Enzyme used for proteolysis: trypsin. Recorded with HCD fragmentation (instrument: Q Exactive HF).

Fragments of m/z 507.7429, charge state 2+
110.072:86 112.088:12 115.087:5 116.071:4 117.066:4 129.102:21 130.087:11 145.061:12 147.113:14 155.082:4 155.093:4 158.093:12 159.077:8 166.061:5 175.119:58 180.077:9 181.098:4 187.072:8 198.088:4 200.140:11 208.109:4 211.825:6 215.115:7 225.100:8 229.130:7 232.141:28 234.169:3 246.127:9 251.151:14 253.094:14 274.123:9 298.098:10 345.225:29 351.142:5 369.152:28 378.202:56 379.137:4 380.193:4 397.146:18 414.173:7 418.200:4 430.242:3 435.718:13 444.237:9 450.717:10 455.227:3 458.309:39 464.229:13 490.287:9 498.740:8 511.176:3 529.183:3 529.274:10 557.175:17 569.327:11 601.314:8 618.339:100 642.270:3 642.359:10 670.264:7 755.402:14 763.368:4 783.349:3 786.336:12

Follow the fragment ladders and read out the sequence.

Converting the precursor at m/z 507.7429 (2+) to neutral mass gives 1013.471 Da.

Starting from water plus a proton (19.018), the y series reads from the C-terminus:
y1 175.119: +156.101 = R
y2 232.141: +57.022 = G
y3 345.225: +113.084 = L/I
y4 458.309: +113.084 = L/I
y5 618.339: +160.030 = C(+57.02)
y6 755.402: +137.063 = H
The gap from the last y ion to the whole peptide (MH+) is 259.08, which corresponds to a gap (residues unknown)

Reading from the N-terminal end, the b series starts at a proton (1.007):
b2 145.061: +144.054 = a gap, perhaps G + S
b4 397.146: +252.085 = a gap, perhaps D + H
b5 557.175: +160.029 = C(+57.02)
b6 670.264: +113.089 = L/I
b7 783.349: +113.085 = L/I
From: last b ion; to: whole peptide (MH+ - H2O); difference: 213.12 = a gap, perhaps G + R, or N + V

The complement of y 755.402 lies 115.02 from b 145.061: D

Combined: [gap 144.054]DHC[+57.0215]LLGR. These steps give only the mass of each gap. L stands for leucine or isoleucine, which have the same mass.

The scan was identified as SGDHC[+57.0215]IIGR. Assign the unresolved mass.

Gap 144.054 -> SG (144.053)
Peptide mass: 1013.471 Da (calculated).

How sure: secure
Explained peaks:
ion	m/z
y5	618.339
imm(H)	110.072
y1	175.119
y6 2+	378.202
y4	458.309
y3	345.225
a4	369.152
y2	232.141
b4	397.146
b5	557.175
y6	755.402
internal DH	253.094
y7 2+	435.718
y8 2+	464.229
b2	145.061
y1-NH3	158.093
imm(R-NH3)	112.088
internal HC[+57.0215]	298.098
internal C[+57.0215]I-CO	246.127
internal C[+57.0215]I	274.123
internal DH-CO	225.100
y5-NH3	601.314
precursor-H2O 2+	498.740
y2-NH3	215.115
b6	670.264
a2	117.066
b4-H2O	379.137
a6	642.270
b7	783.349
a5	529.183
y8-H2O 2+	455.227